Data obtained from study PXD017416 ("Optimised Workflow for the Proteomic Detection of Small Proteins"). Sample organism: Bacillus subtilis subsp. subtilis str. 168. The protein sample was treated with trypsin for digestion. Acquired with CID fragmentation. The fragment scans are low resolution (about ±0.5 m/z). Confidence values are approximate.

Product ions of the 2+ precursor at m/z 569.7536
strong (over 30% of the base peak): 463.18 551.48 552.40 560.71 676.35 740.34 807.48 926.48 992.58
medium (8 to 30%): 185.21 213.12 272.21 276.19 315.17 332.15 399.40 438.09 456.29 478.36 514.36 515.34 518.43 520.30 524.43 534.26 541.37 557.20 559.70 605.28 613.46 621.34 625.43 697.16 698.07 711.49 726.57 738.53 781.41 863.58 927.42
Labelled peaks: 332.15 y3 +GQQ, 463.18 y4 +M, 534.26 y5 +A, 621.34 y6 +S, 781.41 y7 +C[+57.0215], 518.43 b4, 605.28 b5 +S, 676.35 b6 +A, 807.48 b7 +M, 992.58 b9 +GQ, 315.17 y3-NH3, 560.71 p-H2O^2
Candidate: IIMC[+57.0215]SAMGQQ (high)
Explained intensity: 42%
Taxon: Bacillus subtilis
Cleavage: one end was not made by the enzyme
Order not fixed by the main ion series: I1-M3, G8-Q9